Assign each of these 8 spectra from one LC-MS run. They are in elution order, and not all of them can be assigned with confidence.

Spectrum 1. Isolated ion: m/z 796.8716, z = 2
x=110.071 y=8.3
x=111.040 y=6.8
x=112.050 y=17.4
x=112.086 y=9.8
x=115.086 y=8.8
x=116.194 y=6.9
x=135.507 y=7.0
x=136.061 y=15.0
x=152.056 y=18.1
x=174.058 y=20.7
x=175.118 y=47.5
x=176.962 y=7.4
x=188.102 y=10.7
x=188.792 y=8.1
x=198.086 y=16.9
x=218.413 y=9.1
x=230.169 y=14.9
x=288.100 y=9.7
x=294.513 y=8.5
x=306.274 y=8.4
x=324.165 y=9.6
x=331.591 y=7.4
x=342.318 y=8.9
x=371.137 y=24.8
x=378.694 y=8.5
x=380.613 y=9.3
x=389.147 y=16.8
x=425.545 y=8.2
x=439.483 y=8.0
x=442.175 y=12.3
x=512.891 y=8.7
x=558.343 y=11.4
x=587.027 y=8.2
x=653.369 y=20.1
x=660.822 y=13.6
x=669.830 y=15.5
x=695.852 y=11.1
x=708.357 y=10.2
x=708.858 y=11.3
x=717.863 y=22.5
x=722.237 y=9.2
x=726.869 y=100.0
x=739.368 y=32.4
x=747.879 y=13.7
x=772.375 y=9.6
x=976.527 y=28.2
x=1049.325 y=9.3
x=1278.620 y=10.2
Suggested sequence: [+42.0106]-MNTAPSRPS[+79.9663]PTRR
Est. probability: 0.60
Runners-up: [+42.0106]-MNTAPSRPSPT[+79.9663]RR (confidence 0.20); [+42.0106]-MNTAPS[+79.9663]RPSPTRR (confidence 0.05)
The doubt is over which residue is modified.
Ion assignments (top candidate): 112.09 imm R-NH3, 174.06 b1, 175.12 y1, 288.10 b2, 371.14 b3-H2O, 389.15 b3, 442.18 b4-H2O, 660.82 b12-H3PO4++, 747.88 prec-H3PO4++

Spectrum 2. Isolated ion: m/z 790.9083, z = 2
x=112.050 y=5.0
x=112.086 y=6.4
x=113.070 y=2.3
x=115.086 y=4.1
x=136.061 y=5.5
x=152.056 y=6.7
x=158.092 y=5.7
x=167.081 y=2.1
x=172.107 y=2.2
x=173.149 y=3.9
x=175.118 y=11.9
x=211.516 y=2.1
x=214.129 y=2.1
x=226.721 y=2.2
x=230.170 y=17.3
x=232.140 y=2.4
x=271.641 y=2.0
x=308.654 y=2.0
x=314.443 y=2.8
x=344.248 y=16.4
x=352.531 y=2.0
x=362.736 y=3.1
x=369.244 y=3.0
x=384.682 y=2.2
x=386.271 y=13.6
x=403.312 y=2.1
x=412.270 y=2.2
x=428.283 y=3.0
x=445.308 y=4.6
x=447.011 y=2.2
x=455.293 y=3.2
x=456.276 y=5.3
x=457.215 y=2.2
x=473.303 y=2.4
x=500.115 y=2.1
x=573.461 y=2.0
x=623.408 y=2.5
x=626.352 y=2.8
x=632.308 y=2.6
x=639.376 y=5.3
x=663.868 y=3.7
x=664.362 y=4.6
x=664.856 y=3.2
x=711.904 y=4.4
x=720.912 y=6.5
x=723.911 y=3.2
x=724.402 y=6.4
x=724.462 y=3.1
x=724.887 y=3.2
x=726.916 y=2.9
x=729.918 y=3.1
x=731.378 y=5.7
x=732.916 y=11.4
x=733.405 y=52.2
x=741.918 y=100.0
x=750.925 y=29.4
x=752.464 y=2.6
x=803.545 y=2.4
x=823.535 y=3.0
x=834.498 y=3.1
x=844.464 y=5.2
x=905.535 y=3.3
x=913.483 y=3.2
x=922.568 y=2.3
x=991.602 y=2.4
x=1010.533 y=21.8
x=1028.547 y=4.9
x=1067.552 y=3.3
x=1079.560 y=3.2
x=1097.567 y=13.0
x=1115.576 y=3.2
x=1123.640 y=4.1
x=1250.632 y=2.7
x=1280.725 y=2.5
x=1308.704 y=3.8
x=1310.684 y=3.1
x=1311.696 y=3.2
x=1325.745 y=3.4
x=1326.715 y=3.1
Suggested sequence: [+229.1629]-RSPS[+79.9663]IVASNQGR
Est. probability: 0.95
Mass error: -0.9 ppm
Ion assignments: 112.09 imm R-NH3, 158.09 y1-NH3, 175.12 y1, 214.13 y2-H2O, 230.17 intact tag, 232.14 y2, 386.27 b1, 445.31 a2, 455.29 b2-H2O, 456.28 b2-NH3, 457.22 y4-NH3, 473.30 b2, 626.35 b10-H3PO4++, 632.31 y6, 639.38 b4-H3PO4, 731.38 y7, 741.92 prec-H3PO4++, 752.46 b5-H3PO4, 844.46 y8, 913.48 y9-H3PO4, 922.57 b7-H3PO4, 1010.53 y10-H3PO4, 1097.57 y11-H3PO4, 1123.64 b9-H3PO4

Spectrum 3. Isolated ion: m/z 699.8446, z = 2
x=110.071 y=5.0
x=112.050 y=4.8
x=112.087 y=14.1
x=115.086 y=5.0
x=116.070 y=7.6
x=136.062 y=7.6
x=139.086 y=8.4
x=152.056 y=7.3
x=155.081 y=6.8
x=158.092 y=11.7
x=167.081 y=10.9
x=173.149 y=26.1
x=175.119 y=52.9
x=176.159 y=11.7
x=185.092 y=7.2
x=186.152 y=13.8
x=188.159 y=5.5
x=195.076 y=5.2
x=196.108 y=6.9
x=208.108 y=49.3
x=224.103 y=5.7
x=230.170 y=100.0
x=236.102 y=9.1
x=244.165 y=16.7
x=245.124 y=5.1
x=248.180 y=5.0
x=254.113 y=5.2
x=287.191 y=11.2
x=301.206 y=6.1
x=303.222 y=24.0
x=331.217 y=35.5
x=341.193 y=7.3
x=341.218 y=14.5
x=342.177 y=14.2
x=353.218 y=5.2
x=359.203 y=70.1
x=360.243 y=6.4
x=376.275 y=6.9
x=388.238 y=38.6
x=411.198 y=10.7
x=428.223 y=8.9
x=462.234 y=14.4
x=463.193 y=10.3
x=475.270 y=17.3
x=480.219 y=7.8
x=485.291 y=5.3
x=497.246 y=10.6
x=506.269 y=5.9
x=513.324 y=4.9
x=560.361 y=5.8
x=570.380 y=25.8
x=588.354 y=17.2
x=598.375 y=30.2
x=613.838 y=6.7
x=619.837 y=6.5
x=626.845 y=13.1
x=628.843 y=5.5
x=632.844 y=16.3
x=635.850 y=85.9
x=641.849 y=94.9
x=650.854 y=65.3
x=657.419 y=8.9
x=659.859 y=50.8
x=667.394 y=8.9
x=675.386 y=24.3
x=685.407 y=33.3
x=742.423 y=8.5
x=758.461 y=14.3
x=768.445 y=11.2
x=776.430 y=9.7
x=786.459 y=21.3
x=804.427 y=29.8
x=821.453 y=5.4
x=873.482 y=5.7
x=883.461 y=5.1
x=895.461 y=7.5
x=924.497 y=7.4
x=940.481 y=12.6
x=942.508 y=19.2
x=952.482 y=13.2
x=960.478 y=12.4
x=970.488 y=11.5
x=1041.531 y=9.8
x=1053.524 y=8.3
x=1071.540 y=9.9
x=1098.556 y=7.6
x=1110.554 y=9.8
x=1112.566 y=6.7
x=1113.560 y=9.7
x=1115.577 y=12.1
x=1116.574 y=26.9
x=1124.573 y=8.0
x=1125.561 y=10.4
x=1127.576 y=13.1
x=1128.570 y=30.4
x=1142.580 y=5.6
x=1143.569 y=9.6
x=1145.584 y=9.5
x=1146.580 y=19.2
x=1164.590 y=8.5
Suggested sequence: [+229.1629]-TGPLSTSS[+79.9663]PSR
Est. probability: 0.98
Mass error: -0.6 ppm
Ion assignments: 112.09 imm R-NH3, 158.09 y1-NH3, 175.12 y1, 230.17 intact tag, 245.12 y2-NH3, 303.22 a1, 331.22 b1, 341.19 y3-H2O, 342.18 y3-NH3, 359.20 y3, 360.24 a2, 388.24 b2, 428.22 y4-H3PO4, 485.29 b3, 570.38 a4, 598.38 b4, 650.85 prec-H3PO4++, 667.39 b5-H2O, 685.41 b5, 758.46 a6, 768.45 b6-H2O, 786.46 b6, 873.48 b7, 942.51 b8-H3PO4, 970.49 y10-H3PO4

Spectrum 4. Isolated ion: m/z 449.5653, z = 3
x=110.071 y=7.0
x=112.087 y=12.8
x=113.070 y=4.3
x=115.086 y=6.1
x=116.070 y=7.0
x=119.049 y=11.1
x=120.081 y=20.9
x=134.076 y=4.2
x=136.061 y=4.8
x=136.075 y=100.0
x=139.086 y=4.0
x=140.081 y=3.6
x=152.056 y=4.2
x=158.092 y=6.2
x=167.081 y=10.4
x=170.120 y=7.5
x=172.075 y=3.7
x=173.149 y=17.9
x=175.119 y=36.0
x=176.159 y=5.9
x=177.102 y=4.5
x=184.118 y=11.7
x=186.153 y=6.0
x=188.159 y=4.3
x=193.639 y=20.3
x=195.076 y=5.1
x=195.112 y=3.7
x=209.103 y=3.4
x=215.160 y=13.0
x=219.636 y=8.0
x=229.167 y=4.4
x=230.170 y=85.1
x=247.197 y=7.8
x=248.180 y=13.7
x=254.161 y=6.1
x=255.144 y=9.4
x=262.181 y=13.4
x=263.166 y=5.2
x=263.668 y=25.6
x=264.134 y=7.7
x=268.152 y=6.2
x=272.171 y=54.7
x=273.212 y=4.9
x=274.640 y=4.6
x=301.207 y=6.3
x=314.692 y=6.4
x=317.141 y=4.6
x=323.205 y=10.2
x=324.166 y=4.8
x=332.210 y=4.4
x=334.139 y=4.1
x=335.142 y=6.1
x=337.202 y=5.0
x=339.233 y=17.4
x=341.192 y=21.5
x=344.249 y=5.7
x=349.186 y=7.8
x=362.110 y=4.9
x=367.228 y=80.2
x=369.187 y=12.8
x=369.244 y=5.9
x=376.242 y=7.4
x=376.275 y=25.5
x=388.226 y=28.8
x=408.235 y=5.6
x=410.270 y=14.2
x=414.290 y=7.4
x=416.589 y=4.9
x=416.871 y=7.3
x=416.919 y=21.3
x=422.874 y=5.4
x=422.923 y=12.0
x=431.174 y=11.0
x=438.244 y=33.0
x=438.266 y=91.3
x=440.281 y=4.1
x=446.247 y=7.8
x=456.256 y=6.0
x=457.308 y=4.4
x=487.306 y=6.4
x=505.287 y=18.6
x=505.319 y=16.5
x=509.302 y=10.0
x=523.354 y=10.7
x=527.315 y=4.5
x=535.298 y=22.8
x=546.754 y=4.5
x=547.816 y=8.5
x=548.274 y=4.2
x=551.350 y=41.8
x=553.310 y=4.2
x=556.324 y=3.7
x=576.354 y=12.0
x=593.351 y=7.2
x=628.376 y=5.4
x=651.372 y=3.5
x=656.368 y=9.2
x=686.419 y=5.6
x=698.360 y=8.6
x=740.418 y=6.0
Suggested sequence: [+229.1629]-HALYPPS[+79.9663]PR
Est. probability: 0.99
Mass error: -0.4 ppm
Ion assignments: 110.07 imm H, 112.09 imm R-NH3, 136.08 imm Y, 158.09 y1-NH3, 175.12 y1, 184.12 b1++, 195.11 internal PP, 219.64 b2++, 230.17 intact tag, 254.16 y2-H2O, 255.14 y2-NH3, 268.15 y5-H3PO4++, 272.17 y2, 317.14 y5++, 339.23 a1, 341.19 y3-H3PO4, 362.11 internal PPS[+79.9663], 367.23 b1, 410.27 a2, 438.24 y4-H3PO4, 438.27 b2, 523.35 a3, 535.30 y5-H3PO4, 551.35 b3, 698.36 y6-H3PO4

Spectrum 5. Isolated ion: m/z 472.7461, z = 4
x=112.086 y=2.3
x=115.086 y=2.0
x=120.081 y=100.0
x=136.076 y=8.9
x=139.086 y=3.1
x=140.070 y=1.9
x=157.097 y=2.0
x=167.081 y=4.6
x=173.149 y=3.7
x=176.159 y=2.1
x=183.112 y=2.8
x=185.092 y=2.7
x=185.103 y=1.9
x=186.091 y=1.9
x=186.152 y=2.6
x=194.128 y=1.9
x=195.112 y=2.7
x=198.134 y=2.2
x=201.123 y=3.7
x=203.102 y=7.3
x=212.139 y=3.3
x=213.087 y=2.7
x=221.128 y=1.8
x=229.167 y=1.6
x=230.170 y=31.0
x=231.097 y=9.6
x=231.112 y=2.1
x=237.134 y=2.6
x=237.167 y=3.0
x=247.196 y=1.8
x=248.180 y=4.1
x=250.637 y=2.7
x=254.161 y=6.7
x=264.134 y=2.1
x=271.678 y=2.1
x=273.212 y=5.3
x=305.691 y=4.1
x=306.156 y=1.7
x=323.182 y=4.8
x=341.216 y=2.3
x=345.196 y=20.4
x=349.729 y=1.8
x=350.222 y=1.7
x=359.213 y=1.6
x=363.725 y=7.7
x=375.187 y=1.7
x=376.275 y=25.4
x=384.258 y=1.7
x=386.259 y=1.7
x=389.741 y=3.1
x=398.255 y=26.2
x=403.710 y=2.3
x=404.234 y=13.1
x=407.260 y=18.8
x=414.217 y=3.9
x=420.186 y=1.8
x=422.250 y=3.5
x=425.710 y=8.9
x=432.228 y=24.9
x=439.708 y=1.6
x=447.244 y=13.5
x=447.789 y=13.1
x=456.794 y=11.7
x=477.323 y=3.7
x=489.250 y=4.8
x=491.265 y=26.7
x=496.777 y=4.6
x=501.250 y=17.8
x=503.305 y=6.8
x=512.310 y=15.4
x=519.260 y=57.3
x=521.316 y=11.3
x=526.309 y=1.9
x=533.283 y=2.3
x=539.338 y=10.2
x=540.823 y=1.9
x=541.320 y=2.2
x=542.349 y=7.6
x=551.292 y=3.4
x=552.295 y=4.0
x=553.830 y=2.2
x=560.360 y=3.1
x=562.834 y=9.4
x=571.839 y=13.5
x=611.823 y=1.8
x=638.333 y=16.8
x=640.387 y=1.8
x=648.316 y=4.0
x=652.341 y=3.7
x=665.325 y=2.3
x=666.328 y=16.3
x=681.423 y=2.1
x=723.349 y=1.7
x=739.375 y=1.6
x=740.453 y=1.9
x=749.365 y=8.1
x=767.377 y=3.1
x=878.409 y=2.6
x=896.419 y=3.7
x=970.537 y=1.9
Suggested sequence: [+229.1629]-DSSFTEVPRS[+79.9663]PK[+229.1629]
Est. probability: 0.99
Mass error: +0.4 ppm
Ion assignments: 112.09 imm R-NH3, 120.08 imm F, 203.10 internal TE-CO, 213.09 internal TE-H2O, 230.17 intact tag, 231.10 internal TE, 237.17 y2++, 254.16 internal PR, 271.68 y3-H3PO4++, 345.20 b1, 349.73 y4-H3PO4++, 376.28 y1, 398.26 y5-H3PO4++, 404.23 a2, 414.22 b2-H2O, 432.23 b2, 447.24 y5++, 447.79 y6-H3PO4++, 491.27 a3, 496.78 y6++, 501.25 b3-H2O, 512.31 y7-H3PO4++, 519.26 b3, 542.35 y3-H3PO4, 552.30 y7-H2O++, 562.83 y8-H3PO4++, 611.82 y8++, 638.33 a4, 648.32 b4-H2O, 666.33 b4, 749.37 b5-H2O, 767.38 b5, 878.41 b6-H2O, 896.42 b6

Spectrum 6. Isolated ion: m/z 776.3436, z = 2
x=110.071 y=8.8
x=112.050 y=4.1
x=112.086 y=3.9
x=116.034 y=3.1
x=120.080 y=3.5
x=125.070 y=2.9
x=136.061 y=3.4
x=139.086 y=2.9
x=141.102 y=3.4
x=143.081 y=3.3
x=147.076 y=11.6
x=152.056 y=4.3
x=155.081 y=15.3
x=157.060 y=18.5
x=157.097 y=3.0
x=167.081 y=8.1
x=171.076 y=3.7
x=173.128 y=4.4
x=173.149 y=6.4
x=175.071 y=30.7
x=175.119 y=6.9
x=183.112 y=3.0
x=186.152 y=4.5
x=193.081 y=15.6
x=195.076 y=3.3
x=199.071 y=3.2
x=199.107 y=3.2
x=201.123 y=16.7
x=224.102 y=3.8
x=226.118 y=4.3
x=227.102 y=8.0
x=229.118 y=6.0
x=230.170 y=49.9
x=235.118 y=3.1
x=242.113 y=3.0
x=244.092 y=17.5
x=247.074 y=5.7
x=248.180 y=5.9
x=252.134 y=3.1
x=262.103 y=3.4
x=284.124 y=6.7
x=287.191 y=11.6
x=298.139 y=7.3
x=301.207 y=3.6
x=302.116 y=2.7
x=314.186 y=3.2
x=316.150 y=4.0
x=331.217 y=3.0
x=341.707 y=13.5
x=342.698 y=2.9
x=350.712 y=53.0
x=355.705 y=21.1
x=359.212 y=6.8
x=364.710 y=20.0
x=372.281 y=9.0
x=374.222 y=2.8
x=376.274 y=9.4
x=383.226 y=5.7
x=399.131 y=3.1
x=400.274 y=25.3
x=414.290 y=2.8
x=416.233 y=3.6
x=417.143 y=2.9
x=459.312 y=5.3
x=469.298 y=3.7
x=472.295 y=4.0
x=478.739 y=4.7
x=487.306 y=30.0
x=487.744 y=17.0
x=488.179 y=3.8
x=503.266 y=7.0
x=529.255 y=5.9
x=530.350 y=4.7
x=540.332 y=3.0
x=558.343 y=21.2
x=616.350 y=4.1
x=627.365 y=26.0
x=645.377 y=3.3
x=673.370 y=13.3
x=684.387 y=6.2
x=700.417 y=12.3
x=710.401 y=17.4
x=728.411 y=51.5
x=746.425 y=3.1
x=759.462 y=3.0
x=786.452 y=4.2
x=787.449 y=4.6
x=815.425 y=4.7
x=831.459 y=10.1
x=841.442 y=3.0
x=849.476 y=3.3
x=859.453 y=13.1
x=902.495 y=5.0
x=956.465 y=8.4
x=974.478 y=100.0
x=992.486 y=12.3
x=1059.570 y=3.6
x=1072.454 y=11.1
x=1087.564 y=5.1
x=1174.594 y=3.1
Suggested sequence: [+229.1629]-GLSAST[+79.9663]MDLSSSS
Est. probability: 0.65
Runners-up: [+229.1629]-GLSAS[+79.9663]TMDLSSSS (confidence 0.30)
The doubt is over which residue is modified.
Ion assignments (top candidate): 175.07 y2-H2O, 193.08 y2, 230.17 intact tag, 262.10 y3-H2O, 287.19 b1, 298.14 internal DLS-H2O, 316.15 internal DLS, 372.28 a2, 400.27 b2, 459.31 a3, 469.30 b3-H2O, 487.31 b3, 530.35 a4, 540.33 b4-H2O, 558.34 b4, 627.37 b5-H2O, 645.38 b5, 728.41 b6-H3PO4, 859.45 b7-H3PO4, 974.48 b8-H3PO4, 1072.45 b8, 1087.56 b9-H3PO4, 1174.59 b10-H3PO4

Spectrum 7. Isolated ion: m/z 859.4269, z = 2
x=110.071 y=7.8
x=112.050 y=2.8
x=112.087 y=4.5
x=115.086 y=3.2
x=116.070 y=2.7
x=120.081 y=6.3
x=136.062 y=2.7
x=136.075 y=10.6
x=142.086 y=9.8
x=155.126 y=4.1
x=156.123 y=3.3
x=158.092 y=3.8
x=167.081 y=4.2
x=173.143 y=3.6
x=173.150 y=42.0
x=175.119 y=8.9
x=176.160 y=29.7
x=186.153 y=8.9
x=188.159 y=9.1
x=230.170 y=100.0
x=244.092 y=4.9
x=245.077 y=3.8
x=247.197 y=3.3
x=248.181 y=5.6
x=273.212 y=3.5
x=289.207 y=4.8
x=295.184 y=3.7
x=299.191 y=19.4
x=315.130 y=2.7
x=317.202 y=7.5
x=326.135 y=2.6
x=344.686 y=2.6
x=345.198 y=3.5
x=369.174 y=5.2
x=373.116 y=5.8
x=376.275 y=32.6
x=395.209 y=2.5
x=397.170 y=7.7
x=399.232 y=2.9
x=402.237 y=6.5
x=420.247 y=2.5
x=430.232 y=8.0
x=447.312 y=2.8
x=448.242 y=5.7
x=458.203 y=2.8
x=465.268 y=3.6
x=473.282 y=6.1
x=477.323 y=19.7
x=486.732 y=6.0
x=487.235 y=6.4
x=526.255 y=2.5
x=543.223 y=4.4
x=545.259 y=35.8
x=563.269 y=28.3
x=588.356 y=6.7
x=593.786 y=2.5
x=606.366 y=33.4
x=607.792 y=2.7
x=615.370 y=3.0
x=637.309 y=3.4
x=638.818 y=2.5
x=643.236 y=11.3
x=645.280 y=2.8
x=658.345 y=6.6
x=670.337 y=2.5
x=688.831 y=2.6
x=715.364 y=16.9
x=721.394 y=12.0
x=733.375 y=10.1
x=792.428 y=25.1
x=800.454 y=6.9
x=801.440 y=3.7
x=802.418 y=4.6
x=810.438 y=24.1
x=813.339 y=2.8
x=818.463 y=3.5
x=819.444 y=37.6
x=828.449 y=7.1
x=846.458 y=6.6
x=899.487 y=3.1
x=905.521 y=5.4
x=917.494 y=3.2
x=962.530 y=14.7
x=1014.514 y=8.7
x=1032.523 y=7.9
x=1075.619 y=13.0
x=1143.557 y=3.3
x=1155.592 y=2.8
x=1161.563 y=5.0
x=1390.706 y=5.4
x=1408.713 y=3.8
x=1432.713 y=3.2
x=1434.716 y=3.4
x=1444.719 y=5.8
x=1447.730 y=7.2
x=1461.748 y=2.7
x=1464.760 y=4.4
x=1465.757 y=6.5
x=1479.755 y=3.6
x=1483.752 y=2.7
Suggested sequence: [+229.1629]-S[+79.9663]MDLGIADETK[+229.1629]
Est. probability: 0.99
Mass error: -1.1 ppm
Ion assignments: 230.17 intact tag, 369.17 a1, 376.28 y1, 397.17 b1, 430.23 b2-H3PO4, 477.32 y2, 545.26 b3-H3PO4, 588.36 y3-H2O, 606.37 y3, 643.24 b3, 658.35 b4-H3PO4, 715.36 b5-H3PO4, 721.39 y4, 792.43 y5, 810.44 prec-H3PO4++, 813.34 b5, 828.45 b6-H3PO4, 899.49 b7-H3PO4, 905.52 y6, 962.53 y7, 1014.51 b8-H3PO4, 1075.62 y8, 1143.56 b9-H3PO4

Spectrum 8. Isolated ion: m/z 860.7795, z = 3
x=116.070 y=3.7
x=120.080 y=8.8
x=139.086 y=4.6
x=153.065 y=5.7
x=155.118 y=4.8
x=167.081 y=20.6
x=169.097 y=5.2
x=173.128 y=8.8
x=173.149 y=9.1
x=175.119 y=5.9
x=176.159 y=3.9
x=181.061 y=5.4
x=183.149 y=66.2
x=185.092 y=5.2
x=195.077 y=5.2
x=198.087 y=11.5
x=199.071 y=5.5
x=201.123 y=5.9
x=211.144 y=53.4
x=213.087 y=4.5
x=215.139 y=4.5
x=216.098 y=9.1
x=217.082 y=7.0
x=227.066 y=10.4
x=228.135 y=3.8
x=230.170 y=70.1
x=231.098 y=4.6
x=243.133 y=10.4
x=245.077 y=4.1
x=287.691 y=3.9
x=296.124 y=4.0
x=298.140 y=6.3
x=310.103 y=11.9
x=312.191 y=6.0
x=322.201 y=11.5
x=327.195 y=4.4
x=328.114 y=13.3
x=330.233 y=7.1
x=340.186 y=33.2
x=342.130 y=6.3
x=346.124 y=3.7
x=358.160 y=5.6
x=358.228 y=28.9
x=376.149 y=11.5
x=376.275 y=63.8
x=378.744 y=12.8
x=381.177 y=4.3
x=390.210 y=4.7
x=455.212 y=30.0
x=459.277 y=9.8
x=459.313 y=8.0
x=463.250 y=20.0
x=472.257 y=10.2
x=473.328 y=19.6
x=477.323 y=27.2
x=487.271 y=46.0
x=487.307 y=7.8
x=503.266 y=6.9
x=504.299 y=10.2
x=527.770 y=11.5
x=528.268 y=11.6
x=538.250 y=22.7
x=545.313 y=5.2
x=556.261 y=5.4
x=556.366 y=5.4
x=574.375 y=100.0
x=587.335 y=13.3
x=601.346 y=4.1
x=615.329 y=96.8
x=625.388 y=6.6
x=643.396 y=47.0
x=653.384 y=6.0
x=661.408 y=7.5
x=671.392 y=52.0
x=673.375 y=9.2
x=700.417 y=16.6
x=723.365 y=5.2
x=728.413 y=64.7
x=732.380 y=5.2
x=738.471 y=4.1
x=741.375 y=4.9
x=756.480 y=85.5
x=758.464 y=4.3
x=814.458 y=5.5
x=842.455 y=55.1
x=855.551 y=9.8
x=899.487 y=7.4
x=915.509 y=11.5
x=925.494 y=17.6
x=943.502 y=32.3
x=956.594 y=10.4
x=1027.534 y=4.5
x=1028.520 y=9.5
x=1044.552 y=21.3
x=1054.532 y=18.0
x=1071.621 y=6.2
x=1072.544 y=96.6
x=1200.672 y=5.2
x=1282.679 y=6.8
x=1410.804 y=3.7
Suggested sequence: [+229.1629]-QEQINTEPLEDTVLS[+79.9663]PTK[+229.1629]
Est. probability: 0.99
Mass error: +1.1 ppm
Ion assignments: 173.13 internal TV-CO, 183.15 internal PL-CO, 198.09 internal NT-H2O, 199.07 internal DT-H2O, 201.12 internal TV, 211.14 internal PL, 213.09 internal TE-H2O, 215.14 internal LE-CO, 216.10 internal NT, 217.08 internal DT, 227.07 internal ED-H2O, 228.14 internal IN, 230.17 intact tag, 231.10 internal TE, 243.13 internal LE, 245.08 internal ED, 287.69 y3++, 322.20 y4-H3PO4++, 328.11 internal EDT-H2O, 330.23 a1, 340.19 internal EPL, 346.12 internal EDT, 358.16 internal LED, 358.23 b1, 376.28 y1, 378.74 y5-H3PO4++, 455.21 internal PLED, 459.28 a2, 459.31 y2-H2O, 477.32 y2, 487.27 b2, 556.26 internal PLEDT, 556.37 y3-H2O, 574.38 y3, 587.34 a3, 615.33 b3, 643.40 y4-H3PO4, 700.42 a4, 723.37 y4-H2O, 728.41 b4, 741.38 y4, 756.48 y5-H3PO4, 814.46 a5, 842.46 b5, 855.55 y6-H3PO4, 915.51 a6, 925.49 b6-H2O, 943.50 b6, 956.59 y7-H3PO4, 1044.55 a7, 1054.53 b7-H2O, 1071.62 y8-H3PO4, 1072.54 b7, 1200.67 y9-H3PO4, 1282.68 b9, 1410.80 y11-H3PO4

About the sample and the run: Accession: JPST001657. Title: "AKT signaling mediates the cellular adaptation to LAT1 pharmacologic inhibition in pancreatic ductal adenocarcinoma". The biological material was derived from Homo sapiens. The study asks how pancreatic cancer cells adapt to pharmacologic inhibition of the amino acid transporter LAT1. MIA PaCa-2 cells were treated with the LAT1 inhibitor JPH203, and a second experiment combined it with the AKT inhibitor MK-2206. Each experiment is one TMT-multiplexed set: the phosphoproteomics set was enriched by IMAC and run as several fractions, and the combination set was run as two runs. Protein digestion was performed with trypsin. Data were collected on Q Exactive.